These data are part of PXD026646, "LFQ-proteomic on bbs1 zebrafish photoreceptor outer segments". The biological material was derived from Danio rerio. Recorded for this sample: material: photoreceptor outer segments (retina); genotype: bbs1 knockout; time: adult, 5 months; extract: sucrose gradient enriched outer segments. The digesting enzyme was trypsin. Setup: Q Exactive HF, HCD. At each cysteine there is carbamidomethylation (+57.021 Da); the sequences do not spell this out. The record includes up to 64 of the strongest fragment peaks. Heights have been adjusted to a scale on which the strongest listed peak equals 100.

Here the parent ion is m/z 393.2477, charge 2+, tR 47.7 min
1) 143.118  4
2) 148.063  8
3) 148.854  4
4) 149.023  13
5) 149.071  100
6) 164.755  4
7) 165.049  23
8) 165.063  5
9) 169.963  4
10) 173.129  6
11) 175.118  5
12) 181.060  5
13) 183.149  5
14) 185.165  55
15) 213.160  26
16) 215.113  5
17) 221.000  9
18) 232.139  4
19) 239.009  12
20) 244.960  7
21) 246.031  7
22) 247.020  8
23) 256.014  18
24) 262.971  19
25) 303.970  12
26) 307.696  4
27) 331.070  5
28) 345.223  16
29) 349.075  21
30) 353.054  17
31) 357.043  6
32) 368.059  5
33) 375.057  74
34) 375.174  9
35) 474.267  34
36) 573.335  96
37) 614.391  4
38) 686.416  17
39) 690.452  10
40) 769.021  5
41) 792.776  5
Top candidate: VLVELGR
Probability: 99%
Modifications: none | Error: +0.2 ppm | Share of listed intensity explained: 37% | Bonds covered: 6 of 6 | From protein: Uncharacterized protein misp3 (misp3, A0A8M1QUZ6) | Position in protein: 500-506 | Species: Danio rerio | Residues whose order the peaks leave open: none
Labelled peaks: y1 at 175.118, a2 at 185.165, b2 at 213.160, y2-NH3 at 215.113, y2 at 232.139, y3 at 345.223, y4 at 474.267, y5 at 573.335, y6 at 686.416